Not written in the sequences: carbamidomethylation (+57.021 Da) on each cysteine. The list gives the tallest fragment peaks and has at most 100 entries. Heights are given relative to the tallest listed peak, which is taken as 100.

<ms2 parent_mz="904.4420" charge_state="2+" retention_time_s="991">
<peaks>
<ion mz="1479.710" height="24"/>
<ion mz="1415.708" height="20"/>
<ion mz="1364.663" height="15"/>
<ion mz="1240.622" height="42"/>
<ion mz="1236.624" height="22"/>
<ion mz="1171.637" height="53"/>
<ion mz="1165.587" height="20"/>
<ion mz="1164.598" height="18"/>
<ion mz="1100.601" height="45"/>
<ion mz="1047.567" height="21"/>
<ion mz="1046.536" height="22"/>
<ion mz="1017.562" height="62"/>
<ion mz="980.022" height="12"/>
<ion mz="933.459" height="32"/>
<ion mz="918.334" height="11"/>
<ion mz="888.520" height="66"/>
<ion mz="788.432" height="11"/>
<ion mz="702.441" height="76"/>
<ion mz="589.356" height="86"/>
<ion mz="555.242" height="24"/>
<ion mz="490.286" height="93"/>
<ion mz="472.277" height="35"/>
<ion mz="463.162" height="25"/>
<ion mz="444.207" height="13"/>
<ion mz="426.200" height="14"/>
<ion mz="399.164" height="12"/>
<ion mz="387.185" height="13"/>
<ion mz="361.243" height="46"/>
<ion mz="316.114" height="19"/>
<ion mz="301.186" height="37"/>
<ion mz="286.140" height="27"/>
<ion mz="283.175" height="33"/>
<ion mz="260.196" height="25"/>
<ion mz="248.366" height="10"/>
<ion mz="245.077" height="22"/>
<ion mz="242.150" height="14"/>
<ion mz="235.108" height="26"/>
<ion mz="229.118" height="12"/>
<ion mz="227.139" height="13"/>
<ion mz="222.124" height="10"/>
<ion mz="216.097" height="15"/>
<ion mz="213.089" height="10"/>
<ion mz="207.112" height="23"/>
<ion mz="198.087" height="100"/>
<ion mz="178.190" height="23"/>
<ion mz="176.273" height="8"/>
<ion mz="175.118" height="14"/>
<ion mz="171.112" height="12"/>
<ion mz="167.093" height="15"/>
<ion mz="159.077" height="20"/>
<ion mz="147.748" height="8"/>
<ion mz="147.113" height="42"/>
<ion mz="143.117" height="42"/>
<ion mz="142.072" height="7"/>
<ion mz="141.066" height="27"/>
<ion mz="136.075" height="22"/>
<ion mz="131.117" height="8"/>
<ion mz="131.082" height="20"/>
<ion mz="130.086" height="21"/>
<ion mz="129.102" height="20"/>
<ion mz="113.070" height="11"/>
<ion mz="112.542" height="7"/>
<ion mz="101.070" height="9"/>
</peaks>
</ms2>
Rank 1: GTGLDEAM(+15.99)EWLVETLK
Estimated confidence: almost certain, 99%
Chemical formula: C79H126N18O28S
Calculated monoisotopic mass: 1806.8710 Da
Mass error: -0.8 ppm
Explained intensity: 69%
Cleavages seen: 13 of 15
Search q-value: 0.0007
Neutral mass: 1806.869 Da
Fragment matches: 129.102 y1-H2O, 130.086 y1-NH3, 131.082 a2, 141.066 b2-H2O, 143.117 int. GL-CO, 147.113 y1, 159.077 b2, 171.112 int. GL, 198.087 b3-H2O, 216.097 b3, 229.118 int. LD, 245.077 int. DE, 260.196 y2, 286.140 int. GLD, 316.114 int. DEA, 361.243 y3, 387.185 int. TGLD, 426.200 b5-H2O, 444.207 b5, 463.162 int. M(+15.99)EW, 472.277 y4-H2O, 490.286 y4, 555.242 b6-H2O, 589.356 y5, 702.441 y6, 888.520 y7, 1017.562 y8, 1100.601 y9-CH4SO, 1164.598 y9, 1171.637 y10-CH4SO, 1364.663 y11, 1415.708 y12-CH4SO, 1479.710 y12

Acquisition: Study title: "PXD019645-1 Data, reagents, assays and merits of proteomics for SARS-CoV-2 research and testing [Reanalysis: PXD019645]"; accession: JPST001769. Protease used: trypsin. Analysis was carried out on Orbitrap Fusion Lumos.